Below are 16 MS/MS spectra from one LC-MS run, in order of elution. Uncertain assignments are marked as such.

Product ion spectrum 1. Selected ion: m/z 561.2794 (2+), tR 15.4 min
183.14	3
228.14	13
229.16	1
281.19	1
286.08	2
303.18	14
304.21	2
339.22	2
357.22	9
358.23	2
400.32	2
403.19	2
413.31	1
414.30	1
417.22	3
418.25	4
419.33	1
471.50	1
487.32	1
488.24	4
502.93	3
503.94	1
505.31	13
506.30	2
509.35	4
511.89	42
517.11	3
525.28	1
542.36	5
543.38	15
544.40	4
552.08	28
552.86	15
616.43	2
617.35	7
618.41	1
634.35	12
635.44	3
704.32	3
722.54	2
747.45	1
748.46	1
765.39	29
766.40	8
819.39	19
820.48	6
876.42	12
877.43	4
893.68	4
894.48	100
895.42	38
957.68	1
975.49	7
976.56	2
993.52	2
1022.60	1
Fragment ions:
- 303.18: y3
- 418.25: y4
- 505.31: y5
- 634.35: y6
- 765.39: y7
- 894.48: y8
- 511.89: y9++
- 228.14: b2
- 357.22: b3
- 704.32: b6
- 819.39: b7
- 876.42: b8
- 975.49: b9
- 502.93: y9-H2O++
- 552.08: precursor-H2O++
- 358.23: b3 isotope
- 419.33: y4 isotope
- 506.30: y5 isotope
- 635.44: y6 isotope
- 766.40: y7 isotope
- 820.48: b7 isotope
- 895.42: y8 isotope
- 976.56: b9 isotope
Ranking:
* VKEMESN[Deamidated]GVK - firm

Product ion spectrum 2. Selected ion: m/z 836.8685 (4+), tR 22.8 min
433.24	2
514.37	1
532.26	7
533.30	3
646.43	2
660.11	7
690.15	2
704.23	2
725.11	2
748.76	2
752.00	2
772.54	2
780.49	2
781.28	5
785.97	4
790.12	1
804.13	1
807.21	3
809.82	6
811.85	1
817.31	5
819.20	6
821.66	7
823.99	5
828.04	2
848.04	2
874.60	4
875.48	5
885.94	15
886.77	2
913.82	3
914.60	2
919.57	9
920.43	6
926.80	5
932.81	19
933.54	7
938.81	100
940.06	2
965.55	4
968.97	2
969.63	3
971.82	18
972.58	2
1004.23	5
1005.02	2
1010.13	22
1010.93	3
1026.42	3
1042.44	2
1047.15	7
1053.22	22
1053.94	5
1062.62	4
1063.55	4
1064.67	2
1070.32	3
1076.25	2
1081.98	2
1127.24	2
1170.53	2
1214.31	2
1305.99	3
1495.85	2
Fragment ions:
- 965.55: y9
- 1062.62: y10
- 660.11: y12++
- 875.48: y16++
- 969.63: y18++
- 1070.32: y20++
- 1127.24: y21++
- 1214.31: y23++
- 885.94: y25+++
- 919.57: y26+++
- 938.81: y27+++
- 971.82: y28+++
- 1010.13: y29+++
- 1053.22: y30+++
- 433.24: b4
- 532.26: b5
Ranking:
* TSEDVGTNNSSNSNSTN[Deamidated]NSDKKPSSEESIEGK - speculative
* TSEDVGTNNSSNSNSTNN[Deamidated]SDKKPSSEESIEGK - speculative
* TSEDVGTNNSSNSN[Deamidated]STNNSDKKPSSEESIEGK - speculative
The site of the modification is ambiguous.

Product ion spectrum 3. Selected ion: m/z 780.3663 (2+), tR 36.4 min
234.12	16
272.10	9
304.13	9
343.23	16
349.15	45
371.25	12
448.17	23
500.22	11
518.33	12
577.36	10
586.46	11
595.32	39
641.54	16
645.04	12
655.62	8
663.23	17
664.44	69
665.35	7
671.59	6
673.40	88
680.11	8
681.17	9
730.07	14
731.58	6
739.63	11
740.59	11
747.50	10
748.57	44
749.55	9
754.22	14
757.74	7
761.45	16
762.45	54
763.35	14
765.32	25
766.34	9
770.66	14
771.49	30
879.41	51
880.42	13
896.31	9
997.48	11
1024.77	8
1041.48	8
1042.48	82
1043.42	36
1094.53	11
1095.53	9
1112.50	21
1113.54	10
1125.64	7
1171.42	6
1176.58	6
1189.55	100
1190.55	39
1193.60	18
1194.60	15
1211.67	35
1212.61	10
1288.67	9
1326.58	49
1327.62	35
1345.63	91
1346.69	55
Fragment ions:
- 234.12: y2
- 349.15: y3
- 448.17: y4
- 577.36: y5
- 664.44: y6
- 765.32: y7
- 879.41: y8
- 1042.48: y9
- 1189.55: y10
- 595.32: y10++
- 1288.67: y11
- 645.04: y11++
- 1345.63: y12
- 673.40: y12++
- 730.07: y13++
- 272.10: b3
- 371.25: b4
- 518.33: b5
- 896.31: b8
- 1112.50: b10
- 1211.67: b11
- 1326.58: b12
- 1171.42: y10-H2O
- 500.22: b5-H2O
- 663.23: b6-H2O
- 1094.53: b10-H2O
- 1193.60: b11-H2O
- 343.23: a4
- 771.49: precursor-H2O++
- 665.35: y6 isotope
- 766.34: y7 isotope
- 880.42: y8 isotope
- 1043.42: y9 isotope
- 1095.53: b10-H2O isotope
- 1113.54: b10 isotope
- 1190.55: y10 isotope
- 1194.60: b11-H2O isotope
- 1212.61: b11 isotope
- 1327.62: b12 isotope
- 1346.69: y12 isotope
Ranking:
* TIGVM[Oxidation]YNTSEVN[Deamidated]SK - firm

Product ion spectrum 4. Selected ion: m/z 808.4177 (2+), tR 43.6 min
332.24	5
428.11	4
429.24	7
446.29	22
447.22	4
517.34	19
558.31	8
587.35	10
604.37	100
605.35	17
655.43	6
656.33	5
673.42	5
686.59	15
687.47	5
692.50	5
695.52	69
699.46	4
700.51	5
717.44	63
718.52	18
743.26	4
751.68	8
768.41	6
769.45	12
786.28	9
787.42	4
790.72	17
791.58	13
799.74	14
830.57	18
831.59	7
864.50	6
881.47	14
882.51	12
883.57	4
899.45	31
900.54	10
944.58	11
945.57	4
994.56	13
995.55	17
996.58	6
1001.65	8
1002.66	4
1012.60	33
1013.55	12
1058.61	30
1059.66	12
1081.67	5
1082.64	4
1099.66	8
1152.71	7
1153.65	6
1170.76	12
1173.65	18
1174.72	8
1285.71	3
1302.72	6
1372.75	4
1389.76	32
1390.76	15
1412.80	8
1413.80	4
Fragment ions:
- 332.24: y3
- 446.29: y4
- 517.34: y5
- 604.37: y6
- 717.44: y7
- 830.57: y8
- 944.58: y9
- 1001.65: y10
- 1058.61: y11
- 1173.65: y12
- 1302.72: y13
- 1389.76: y14
- 695.52: y14++
- 558.31: b5
- 786.28: b8
- 899.45: b9
- 1012.60: b10
- 1099.66: b11
- 1170.76: b12
- 1412.80: b14
- 429.24: y4-NH3
- 699.46: y7-H2O
- 700.51: y7-NH3
- 1285.71: y13-NH3
- 1372.75: y14-NH3
- 686.59: y14-H2O++
- 655.43: b7-NH3
- 768.41: b8-H2O
- 769.45: b8-NH3
- 881.47: b9-H2O
- 994.56: b10-H2O
- 995.55: b10-NH3
- 1081.67: b11-H2O
- 1152.71: b12-H2O
- 799.74: precursor-H2O++
- 447.22: y4 isotope
- 605.35: y6 isotope
- 718.52: y7 isotope
- 787.42: b8 isotope
- 831.59: y8 isotope
- 900.54: b9 isotope
- 945.57: y9 isotope
- 996.58: b10-NH3 isotope
- 1002.66: y10 isotope
- 1013.55: b10 isotope
- 1059.66: y11 isotope
- 1174.72: y12 isotope
- 1390.76: y14 isotope
- 1413.80: b14 isotope
Ranking:
* IISEN[Deamidated]GGNILSANQGK - firm

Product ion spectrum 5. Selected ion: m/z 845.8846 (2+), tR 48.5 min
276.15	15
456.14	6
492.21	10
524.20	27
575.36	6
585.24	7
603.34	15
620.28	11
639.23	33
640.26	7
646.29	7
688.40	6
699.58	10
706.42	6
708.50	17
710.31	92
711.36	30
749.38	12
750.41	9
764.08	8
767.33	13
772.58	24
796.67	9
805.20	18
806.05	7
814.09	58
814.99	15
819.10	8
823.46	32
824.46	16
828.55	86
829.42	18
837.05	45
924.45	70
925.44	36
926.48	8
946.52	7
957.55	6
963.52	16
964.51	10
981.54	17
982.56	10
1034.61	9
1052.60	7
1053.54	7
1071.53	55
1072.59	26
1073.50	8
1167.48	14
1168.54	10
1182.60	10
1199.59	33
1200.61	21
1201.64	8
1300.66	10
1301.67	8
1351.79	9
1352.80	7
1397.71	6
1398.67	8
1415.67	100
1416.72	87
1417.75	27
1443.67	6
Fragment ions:
- 524.20: y4
- 639.23: y5
- 710.31: y6
- 823.46: y7
- 924.45: y8
- 1071.53: y9
- 1199.59: y10
- 1300.66: y11
- 1415.67: y12
- 708.50: y12++
- 772.58: y13++
- 276.15: b2
- 492.21: b4
- 620.28: b5
- 767.33: b6
- 981.54: b8
- 1052.60: b9
- 1167.48: b10
- 1443.67: b12
- 1182.60: y10-NH3
- 1397.71: y12-H2O
- 1398.67: y12-NH3
- 699.58: y12-H2O++
- 603.34: b5-NH3
- 749.38: b6-H2O
- 963.52: b8-H2O
- 1034.61: b9-H2O
- 837.05: precursor-H2O++
- 640.26: y5 isotope
- 711.36: y6 isotope
- 824.46: y7 isotope
- 925.44: y8 isotope
- 982.56: b8 isotope
- 1072.59: y9 isotope
- 1168.54: b10 isotope
- 1200.61: y10 isotope
- 1301.67: y11 isotope
- 1416.72: y12 isotope
Ranking:
* FQN[Deamidated]TQFTIADM[Oxidation]ETK - good

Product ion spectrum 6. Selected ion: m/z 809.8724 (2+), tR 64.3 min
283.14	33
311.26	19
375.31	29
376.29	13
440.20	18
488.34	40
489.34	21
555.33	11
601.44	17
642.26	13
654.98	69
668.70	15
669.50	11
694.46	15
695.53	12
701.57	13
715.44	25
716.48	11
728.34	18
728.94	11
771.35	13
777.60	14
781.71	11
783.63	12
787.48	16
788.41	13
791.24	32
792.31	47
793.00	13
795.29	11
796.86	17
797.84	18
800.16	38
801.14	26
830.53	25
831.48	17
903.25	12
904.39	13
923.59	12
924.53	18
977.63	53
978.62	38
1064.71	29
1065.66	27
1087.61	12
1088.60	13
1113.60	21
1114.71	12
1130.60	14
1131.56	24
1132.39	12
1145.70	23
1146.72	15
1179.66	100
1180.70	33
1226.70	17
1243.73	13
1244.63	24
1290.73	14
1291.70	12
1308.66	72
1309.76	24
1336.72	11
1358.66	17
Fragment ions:
- 375.31: y3
- 488.34: y4
- 601.44: y5
- 715.44: y6
- 830.53: y7
- 977.63: y8
- 1064.71: y9
- 1179.66: y10
- 1308.66: y11
- 654.98: y11++
- 311.26: b2
- 440.20: b3
- 555.33: b4
- 642.26: b5
- 904.39: b7
- 1131.56: b9
- 1244.63: b10
- 1358.66: b11
- 1290.73: y11-H2O
- 771.35: b6-H2O
- 1113.60: b9-H2O
- 1226.70: b10-H2O
- 283.14: a2
- 716.48: y6 isotope
- 831.48: y7 isotope
- 978.62: y8 isotope
- 1114.71: b9-H2O isotope
- 1132.39: b9 isotope
- 1180.70: y10 isotope
- 1309.76: y11 isotope
Ranking:
* YFEN[Deamidated]SFDNIINNK - good
* YFENSFDN[Deamidated]IINNK - speculative
The site of the modification is ambiguous.

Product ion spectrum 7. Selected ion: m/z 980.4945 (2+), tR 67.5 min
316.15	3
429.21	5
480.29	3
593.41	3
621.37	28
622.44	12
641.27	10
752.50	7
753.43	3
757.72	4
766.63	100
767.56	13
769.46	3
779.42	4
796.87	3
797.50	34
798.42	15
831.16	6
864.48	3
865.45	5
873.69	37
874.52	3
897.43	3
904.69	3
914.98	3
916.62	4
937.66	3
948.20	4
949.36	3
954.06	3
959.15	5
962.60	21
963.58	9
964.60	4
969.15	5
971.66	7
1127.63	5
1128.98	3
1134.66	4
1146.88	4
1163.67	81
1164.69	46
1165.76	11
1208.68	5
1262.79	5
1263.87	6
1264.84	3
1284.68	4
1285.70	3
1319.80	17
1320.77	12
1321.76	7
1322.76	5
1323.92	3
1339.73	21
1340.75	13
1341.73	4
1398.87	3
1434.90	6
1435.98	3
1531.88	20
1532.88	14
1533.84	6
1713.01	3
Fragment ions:
- 621.37: y5
- 752.50: y6
- 865.45: y7
- 1163.67: y10
- 1262.79: y11
- 1319.80: y12
- 1434.90: y13
- 1531.88: y14
- 766.63: y14++
- 831.16: y15++
- 429.21: b4
- 641.27: b6
- 797.50: b8
- 1208.68: b12
- 1339.73: b13
- 1713.01: b16
- 962.60: y8-NH3
- 779.42: b8-H2O
- 769.46: a8
- 971.66: precursor-H2O++
- 622.44: y5 isotope
- 753.43: y6 isotope
- 798.42: b8 isotope
- 1164.69: y10 isotope
- 1320.77: y12 isotope
- 1340.75: b13 isotope
- 1435.98: y13 isotope
- 1532.88: y14 isotope
Ranking:
* IGEEPN[Deamidated]GVPSNLMPYITK - firm

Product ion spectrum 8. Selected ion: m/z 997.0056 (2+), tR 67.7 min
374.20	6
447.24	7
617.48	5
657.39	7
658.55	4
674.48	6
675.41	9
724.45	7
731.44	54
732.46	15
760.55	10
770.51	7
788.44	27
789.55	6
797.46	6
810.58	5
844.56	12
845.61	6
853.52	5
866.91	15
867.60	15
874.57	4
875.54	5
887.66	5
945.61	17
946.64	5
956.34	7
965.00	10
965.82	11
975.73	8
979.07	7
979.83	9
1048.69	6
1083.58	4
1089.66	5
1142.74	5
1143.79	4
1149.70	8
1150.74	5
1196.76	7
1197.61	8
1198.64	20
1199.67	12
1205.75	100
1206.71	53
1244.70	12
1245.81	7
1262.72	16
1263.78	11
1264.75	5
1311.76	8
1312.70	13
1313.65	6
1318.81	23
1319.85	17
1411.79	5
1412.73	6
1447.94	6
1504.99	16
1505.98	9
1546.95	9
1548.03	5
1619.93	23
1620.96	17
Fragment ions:
- 447.24: y4
- 617.48: y6
- 674.48: y7
- 731.44: y8
- 844.56: y9
- 945.61: y10
- 1205.75: y12
- 1318.81: y13
- 1447.94: y14
- 724.45: y14++
- 1504.99: y15
- 1619.93: y16
- 810.58: y16++
- 866.91: y17++
- 374.20: b3
- 675.41: b6
- 788.44: b7
- 1048.69: b9
- 1149.70: b10
- 1262.72: b11
- 1546.95: b15
- 770.51: b7-H2O
- 867.60: b8-H2O
- 1244.70: b11-H2O
- 760.55: a7
- 732.46: y8 isotope
- 789.55: b7 isotope
- 845.61: y9 isotope
- 946.64: y10 isotope
- 1150.74: b10 isotope
- 1206.71: y12 isotope
- 1263.78: b11 isotope
- 1319.85: y13 isotope
- 1505.98: y15 isotope
- 1548.03: b15 isotope
- 1620.96: y16 isotope
Ranking:
* M[Oxidation]LLN[Deamidated]GELPYTIGGGIGQSR - firm

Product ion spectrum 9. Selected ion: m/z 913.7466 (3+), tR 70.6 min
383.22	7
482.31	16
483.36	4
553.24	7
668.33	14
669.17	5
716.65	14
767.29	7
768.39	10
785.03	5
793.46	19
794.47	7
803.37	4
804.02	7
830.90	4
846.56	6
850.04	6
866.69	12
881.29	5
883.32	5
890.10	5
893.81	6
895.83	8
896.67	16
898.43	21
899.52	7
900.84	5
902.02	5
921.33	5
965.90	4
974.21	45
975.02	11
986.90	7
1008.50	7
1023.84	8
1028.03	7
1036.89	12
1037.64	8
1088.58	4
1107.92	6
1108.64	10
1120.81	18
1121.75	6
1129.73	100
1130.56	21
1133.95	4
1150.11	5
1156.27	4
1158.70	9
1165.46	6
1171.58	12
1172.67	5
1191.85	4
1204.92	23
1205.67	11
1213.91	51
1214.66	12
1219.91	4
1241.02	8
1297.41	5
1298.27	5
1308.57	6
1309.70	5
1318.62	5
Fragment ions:
- 553.24: y4
- 668.33: y5
- 898.43: y7
- 1171.58: y9
- 1318.62: y10
- 716.65: y11++
- 866.69: y14++
- 974.21: y16++
- 1129.73: y19++
- 1213.91: y21++
- 482.31: b5
- 793.46: b8
- 1008.50: b10
- 1308.57: b13
- 785.03: b15++
- 1036.89: b19++
- 1158.70: b21++
- 383.22: a4
- 483.36: b5 isotope
- 669.17: y5 isotope
- 794.47: b8 isotope
- 899.52: y7 isotope
- 1172.67: y9 isotope
- 1309.70: b13 isotope
Ranking:
* VDVPAPDVNTN[Deamidated]GQIM[Oxidation]SWMVDEYNK - good
* VDVPAPDVNTNGQ[Deamidated]IM[Oxidation]SWMVDEYNK - speculative
The site of the modification is ambiguous.

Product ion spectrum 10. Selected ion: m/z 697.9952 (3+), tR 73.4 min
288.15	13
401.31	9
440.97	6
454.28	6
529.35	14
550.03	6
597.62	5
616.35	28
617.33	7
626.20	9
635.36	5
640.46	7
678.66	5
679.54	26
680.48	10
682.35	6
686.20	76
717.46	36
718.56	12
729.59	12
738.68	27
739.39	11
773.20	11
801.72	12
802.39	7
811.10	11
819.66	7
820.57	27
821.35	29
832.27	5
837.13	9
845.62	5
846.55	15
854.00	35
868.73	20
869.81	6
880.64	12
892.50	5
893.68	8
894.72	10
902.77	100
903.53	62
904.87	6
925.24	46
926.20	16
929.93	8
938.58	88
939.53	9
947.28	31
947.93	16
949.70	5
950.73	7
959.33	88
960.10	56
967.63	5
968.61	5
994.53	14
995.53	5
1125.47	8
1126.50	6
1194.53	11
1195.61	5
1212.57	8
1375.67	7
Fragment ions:
- 288.15: y2
- 401.31: y3
- 529.35: y4
- 616.35: y5
- 717.46: y6
- 880.64: y7
- 440.97: y7++
- 967.63: y8
- 550.03: y9++
- 729.59: y12++
- 811.10: y13++
- 947.28: y15++
- 635.36: b5
- 994.53: b8
- 1125.47: b9
- 1212.57: b10
- 1375.67: b11
- 738.68: b12++
- 846.55: b14++
- 902.77: b15++
- 959.33: b16++
- 938.58: y15-H2O++
- 454.28: b4-H2O
- 1194.53: b10-H2O
- 679.54: b11-H2O++
- 718.56: y6 isotope
- 995.53: b8 isotope
- 1126.50: b9 isotope
- 1195.61: b10-H2O isotope
Ranking:
* VVSWYDN[Deamidated]EMSYTSQLIR - good

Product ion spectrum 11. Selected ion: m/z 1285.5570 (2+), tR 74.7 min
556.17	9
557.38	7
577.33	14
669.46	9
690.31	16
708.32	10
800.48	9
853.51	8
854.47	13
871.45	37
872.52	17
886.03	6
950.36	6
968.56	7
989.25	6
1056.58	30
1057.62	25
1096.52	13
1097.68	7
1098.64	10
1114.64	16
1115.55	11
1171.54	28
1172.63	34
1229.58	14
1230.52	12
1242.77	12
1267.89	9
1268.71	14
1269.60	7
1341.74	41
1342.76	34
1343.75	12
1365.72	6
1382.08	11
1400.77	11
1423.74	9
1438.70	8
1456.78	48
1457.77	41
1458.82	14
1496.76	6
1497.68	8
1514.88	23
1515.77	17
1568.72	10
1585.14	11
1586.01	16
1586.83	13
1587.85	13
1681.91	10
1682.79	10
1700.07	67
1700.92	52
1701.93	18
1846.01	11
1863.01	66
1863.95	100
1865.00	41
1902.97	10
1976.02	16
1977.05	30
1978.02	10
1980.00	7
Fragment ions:
- 556.17: y4
- 669.46: y5
- 800.48: y6
- 1056.58: y9
- 1171.54: y10
- 1341.74: y12
- 1456.78: y13
- 1586.01: y14
- 1700.07: y15
- 1863.01: y16
- 1976.02: y17
- 708.32: b7
- 1114.64: b10
- 1229.58: b11
- 1514.88: b14
- 1438.70: y13-H2O
- 1568.72: y14-NH3
- 577.33: b6-H2O
- 690.31: b7-H2O
- 968.56: b9-NH3
- 1096.52: b10-H2O
- 1268.71: b12-H2O
- 1496.76: b14-H2O
- 1497.68: b14-NH3
- 854.47: y7-NH3 or b8-NH3
- 871.45: y7 or b8
- 1681.91: b16-H2O or y15-H2O
- 1057.62: y9 isotope
- 1115.55: b10 isotope
- 1230.52: b11 isotope
- 1342.76: y12 isotope
- 1457.77: y13 isotope
- 1515.77: b14 isotope
- 1586.83: y14 isotope
- 1700.92: y15 isotope
Ranking:
* SEGSYAIYNEN[Deamidated]GLDGQAMLDYMK - firm

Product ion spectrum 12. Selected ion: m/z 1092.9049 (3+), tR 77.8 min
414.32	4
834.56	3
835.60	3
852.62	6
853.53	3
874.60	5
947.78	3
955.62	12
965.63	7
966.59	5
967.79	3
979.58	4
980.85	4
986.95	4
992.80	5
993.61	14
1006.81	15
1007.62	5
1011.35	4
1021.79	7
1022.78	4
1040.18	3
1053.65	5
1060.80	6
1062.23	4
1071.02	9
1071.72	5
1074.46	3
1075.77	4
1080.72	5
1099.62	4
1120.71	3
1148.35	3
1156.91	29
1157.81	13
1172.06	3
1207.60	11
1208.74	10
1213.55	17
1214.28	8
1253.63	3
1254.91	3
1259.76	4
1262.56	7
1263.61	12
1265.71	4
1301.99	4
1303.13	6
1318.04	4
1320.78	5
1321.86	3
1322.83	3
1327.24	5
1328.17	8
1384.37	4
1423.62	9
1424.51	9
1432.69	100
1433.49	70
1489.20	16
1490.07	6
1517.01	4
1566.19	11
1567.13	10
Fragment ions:
- 874.60: y7
- 1021.79: y8
- 1207.60: y10
- 1320.78: y11
- 1006.81: y17++
- 1071.02: y18++
- 1156.91: y20++
- 1213.55: y21++
- 1327.24: y23++
- 1432.69: y25++
- 955.62: y25+++
- 1489.20: y26++
- 414.32: b4
- 852.62: b8
- 965.63: b9
- 1080.72: b10
- 1265.71: b12
- 1566.19: b28++
- 1075.77: y9-NH3
- 1423.62: y25-H2O++
- 834.56: b8-H2O
- 835.60: b8-NH3
- 853.53: b8 isotope
- 966.59: b9 isotope
- 1022.78: y8 isotope
- 1208.74: y10 isotope
- 1321.86: y11 isotope
Ranking:
* NGELPIEVLN[Deamidated]GKPGYINFLDAFNSWQLVK - fair
* NGELPIEVLNGKPGYIN[Deamidated]FLDAFNSWQLVK - speculative
The site of the modification is ambiguous.

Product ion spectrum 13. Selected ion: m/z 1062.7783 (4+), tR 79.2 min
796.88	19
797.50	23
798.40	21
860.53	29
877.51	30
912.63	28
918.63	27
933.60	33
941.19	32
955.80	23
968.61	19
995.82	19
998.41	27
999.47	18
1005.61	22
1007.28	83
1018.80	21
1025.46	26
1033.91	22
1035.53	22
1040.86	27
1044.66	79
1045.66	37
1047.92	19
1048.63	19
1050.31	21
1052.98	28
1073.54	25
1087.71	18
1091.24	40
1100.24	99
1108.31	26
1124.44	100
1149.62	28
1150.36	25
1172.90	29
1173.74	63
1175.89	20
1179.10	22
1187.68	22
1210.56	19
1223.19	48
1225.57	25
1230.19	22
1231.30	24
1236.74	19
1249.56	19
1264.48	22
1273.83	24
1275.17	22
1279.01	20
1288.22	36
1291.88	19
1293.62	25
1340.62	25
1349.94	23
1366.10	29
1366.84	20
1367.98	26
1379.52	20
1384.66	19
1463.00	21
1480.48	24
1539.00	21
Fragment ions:
- 968.61: y8
- 1293.62: y11
- 933.60: y16++
- 1007.28: y17++
- 1100.24: y18++
- 1149.62: y19++
- 1223.19: y20++
- 1124.44: y29+++
- 877.51: b7
- 1073.54: b9
Ranking:
* LFINELFPVSEDLGVEM[Oxidation]VWFNDTQNPVEIITEHIDK isolated at M+1 - fair

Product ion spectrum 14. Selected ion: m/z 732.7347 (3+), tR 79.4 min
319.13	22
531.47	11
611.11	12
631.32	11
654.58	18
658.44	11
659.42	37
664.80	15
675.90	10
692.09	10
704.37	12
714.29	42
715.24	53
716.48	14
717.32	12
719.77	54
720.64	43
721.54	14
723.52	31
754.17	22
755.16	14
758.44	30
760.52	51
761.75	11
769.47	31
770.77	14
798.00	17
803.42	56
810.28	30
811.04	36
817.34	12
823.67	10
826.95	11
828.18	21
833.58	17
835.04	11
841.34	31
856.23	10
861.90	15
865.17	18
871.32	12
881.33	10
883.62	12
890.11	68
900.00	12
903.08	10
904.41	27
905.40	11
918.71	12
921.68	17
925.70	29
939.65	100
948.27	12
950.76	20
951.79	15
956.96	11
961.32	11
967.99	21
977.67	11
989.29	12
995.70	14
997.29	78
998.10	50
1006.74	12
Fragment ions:
- 319.13: y3
- 531.47: y5
- 659.42: y6
- 758.44: y7
- 865.17: y16++
- 921.68: y17++
- 956.96: y18++
- 1006.74: y19++
- 995.70: b10
- 719.77: b14++
- 769.47: b15++
- 833.58: b16++
- 890.11: b17++
- 939.65: b18++
- 997.29: b19++
- 760.52: b15-H2O++
Ranking:
* AIVALQNDGIESNLVQLVN[Deamidated]GK - firm

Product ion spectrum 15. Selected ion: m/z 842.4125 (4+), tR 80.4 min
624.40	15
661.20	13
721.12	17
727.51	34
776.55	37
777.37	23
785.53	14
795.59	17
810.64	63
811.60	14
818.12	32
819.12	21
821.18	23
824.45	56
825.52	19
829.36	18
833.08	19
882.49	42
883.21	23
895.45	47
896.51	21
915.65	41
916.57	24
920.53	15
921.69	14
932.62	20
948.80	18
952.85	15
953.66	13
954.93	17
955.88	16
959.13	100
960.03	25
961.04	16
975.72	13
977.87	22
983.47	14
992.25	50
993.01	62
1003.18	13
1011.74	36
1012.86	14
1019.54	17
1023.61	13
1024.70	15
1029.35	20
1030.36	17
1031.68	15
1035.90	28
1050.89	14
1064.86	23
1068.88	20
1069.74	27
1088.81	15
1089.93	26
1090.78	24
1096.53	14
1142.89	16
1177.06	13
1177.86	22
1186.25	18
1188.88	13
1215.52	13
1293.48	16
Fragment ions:
- 895.45: y7
- 975.72: y17++
- 992.25: y26+++
- 1011.74: b18++
- 1142.89: b20++
- 1186.25: b21++
- 896.51: y7 isotope
Ranking:
* LYNLVNTQLDKLGDGDYVDFSVDYNLENK isolated at M+2 - good

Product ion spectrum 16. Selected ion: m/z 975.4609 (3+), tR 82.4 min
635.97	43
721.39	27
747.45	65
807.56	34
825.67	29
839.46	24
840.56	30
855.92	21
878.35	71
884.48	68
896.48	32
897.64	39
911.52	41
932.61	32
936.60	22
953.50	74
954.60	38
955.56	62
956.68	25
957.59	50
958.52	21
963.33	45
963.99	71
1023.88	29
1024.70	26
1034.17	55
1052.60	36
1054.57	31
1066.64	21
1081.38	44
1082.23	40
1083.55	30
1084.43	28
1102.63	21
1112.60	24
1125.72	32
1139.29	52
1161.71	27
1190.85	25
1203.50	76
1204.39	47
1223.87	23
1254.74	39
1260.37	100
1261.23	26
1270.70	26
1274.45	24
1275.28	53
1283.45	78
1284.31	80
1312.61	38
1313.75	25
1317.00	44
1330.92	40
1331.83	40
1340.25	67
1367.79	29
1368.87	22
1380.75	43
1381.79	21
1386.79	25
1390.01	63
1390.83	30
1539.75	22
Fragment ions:
- 839.46: y7
- 953.50: y8
- 1052.60: y9
- 1270.70: y11
- 1023.88: y17++
- 1081.38: y18++
- 721.39: y18+++
- 1139.29: y19++
- 1203.50: y20++
- 1260.37: y21++
- 840.56: y21+++
- 1317.00: y22++
- 932.61: y23+++
- 878.35: b7
- 1312.61: b10
- 1539.75: b12
- 1161.71: b19++
- 1283.45: b21++
- 1340.25: b22++
- 1390.01: b23++
- 1274.45: b21-H2O++
- 954.60: y8 isotope
- 1313.75: b10 isotope
Ranking:
* EYILEDDRYN[Deamidated]NIDSMVNHVEDLVK - tentative
* EYILEDDRYNN[Deamidated]IDSMVNHVEDLVK - tentative
The site of the modification is ambiguous.

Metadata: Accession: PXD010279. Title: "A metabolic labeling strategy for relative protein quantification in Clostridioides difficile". Origin (species): Clostridioides difficile 630. Recorded for this sample: strain: 630Δerm; material: cells; extract: cytosolic protein fraction; medium: brain heart infusion (BHI) complex medium; time: late exponential phase; internal standard: 15N-labelled cells grown on 15N-CDCM. Enzymatic digestion was performed using trypsin. Acquisition details: instrument LTQ Orbitrap Velos, fragmentation CID. Fragment tolerance: 0.5 m/z.